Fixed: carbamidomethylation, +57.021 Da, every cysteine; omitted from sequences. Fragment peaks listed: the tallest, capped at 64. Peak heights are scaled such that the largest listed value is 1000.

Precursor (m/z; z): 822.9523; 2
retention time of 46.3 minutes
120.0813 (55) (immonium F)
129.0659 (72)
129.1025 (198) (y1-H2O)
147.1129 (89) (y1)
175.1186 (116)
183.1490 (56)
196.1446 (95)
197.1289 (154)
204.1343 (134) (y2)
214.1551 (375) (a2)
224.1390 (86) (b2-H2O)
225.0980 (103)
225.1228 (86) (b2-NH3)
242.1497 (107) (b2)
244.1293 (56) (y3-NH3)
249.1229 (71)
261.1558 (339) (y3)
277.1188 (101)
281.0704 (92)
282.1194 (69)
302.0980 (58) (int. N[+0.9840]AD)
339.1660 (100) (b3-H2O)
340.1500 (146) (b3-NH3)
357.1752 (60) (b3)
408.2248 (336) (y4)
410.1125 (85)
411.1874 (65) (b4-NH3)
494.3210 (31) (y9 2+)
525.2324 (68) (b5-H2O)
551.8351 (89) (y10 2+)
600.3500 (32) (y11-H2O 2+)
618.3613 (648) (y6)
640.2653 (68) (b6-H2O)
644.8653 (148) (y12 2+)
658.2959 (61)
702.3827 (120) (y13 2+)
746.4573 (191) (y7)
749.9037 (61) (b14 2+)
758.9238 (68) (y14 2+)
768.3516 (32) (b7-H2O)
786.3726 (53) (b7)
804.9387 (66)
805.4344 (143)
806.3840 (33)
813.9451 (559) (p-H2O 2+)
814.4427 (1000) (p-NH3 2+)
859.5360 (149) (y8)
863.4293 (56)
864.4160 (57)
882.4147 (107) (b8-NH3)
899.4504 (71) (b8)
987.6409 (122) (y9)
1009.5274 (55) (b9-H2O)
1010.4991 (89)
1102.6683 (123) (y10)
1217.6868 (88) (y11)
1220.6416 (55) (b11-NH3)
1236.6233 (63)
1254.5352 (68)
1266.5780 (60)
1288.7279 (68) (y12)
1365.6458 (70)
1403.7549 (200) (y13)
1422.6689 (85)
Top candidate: QIN[+0.9840]ADDKLKPIFGGK, probability 99%
PTMs: deamidation on N3
Molecular formula: C74H121N19O23
Error: +1.1 ppm
Explained intensity: 78%
Bond coverage: 13 of 14
Protein's organism: Myxococcus xanthus
Neutral mass: 1643.890 Da

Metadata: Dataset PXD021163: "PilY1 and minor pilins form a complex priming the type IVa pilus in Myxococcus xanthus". Sampled organism(s): Myxococcus xanthus DK 1622. Conditions of this sample: strain: DK1622 derivative. Peptides were generated by digestion with trypsin. Instrument | Q Exactive.